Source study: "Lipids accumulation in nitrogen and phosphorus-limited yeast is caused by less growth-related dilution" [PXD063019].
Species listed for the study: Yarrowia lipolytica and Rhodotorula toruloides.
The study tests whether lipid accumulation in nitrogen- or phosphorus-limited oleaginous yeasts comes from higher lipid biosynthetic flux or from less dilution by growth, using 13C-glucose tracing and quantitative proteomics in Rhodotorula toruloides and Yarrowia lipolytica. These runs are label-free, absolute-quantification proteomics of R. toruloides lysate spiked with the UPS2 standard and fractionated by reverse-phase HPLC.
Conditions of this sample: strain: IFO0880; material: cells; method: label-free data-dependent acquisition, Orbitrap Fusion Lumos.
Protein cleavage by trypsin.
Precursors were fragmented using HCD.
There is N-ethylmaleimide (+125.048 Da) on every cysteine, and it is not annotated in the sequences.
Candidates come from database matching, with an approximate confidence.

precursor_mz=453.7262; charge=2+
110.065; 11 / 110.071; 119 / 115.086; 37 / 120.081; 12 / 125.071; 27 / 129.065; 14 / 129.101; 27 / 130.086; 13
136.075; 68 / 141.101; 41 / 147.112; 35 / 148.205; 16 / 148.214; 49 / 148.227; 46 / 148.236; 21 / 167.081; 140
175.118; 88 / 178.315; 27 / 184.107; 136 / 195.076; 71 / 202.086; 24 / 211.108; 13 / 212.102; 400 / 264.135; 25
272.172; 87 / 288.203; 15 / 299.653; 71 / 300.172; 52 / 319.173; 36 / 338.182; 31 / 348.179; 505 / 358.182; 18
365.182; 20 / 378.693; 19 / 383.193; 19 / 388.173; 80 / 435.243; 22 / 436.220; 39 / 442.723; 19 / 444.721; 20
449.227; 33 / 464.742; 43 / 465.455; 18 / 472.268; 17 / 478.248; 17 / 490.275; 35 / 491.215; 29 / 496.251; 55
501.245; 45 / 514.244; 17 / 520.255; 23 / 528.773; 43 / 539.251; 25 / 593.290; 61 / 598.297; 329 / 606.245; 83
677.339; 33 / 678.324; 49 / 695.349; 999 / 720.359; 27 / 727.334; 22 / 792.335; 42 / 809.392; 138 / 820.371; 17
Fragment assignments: 175.118: y_1; 338.182: y_2; 501.245: y_3; 598.297: y_4; 299.653: y_4^2+; 695.349: y_5; 348.179: y_5^2+; 809.392: y_6; 212.102: b_2; 678.324: y_5-17; 195.076: b_2-17; 184.107: a_2; 444.721: precursor-18^2+; 136.075: immonium Y
Best candidate: PNPPYYR (secure)
Modifications: none
Calculated monoisotopic mass: 905.4396 Da
Error: -1.9 ppm
Share of listed intensity explained: 63%
Measured neutral mass: 905.438 Da
Order not shown by the fragments: none